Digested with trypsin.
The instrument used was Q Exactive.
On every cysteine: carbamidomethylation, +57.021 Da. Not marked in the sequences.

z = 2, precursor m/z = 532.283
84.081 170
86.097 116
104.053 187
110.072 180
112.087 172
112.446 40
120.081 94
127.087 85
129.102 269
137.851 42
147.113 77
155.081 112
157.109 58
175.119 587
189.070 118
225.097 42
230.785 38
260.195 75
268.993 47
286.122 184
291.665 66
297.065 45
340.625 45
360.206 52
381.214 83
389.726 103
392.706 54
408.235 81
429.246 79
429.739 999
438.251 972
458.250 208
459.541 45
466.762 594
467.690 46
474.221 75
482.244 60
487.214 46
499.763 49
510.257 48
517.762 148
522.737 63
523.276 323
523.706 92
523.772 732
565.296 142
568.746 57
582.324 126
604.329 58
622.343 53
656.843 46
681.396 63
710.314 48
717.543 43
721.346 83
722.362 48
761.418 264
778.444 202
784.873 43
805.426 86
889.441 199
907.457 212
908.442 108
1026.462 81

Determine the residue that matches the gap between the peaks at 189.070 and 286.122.
The distance between the peaks is 97.052, which fits the residue mass of proline (P), 97.053.

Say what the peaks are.
imm. M	104.053
imm. H	110.072
imm. R-17	112.087
internal GP-28	127.087
internal GP	155.081
y1-18	157.109
y1	175.119
b2	189.070
b3	286.122
y5^2+	291.665
y7-17^2+	381.214
y7^2+	389.726
y8-17^2+	429.739
y8^2+	438.251
y9-17^2+	458.250
y9^2+	466.762
b5	482.244
precursor-18^2+	523.276
precursor-17^2+	523.772
y5-17	565.296
y5	582.324
internal PVGGHR	604.329
y6	681.396
y7-17	761.418
y7	778.444
b9	889.441

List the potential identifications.
MGPPVGGHRR
Certainty: 0.99

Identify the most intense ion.
The signal at m/z 429.739 is annotated y8-17^2+: the last 8 residues (PPVGGHRR), charge 2+ after loss of ammonia.

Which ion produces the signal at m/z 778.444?
For m/z 778.444, the assignment is y7: the last 7 residues (PVGGHRR), charge 1+.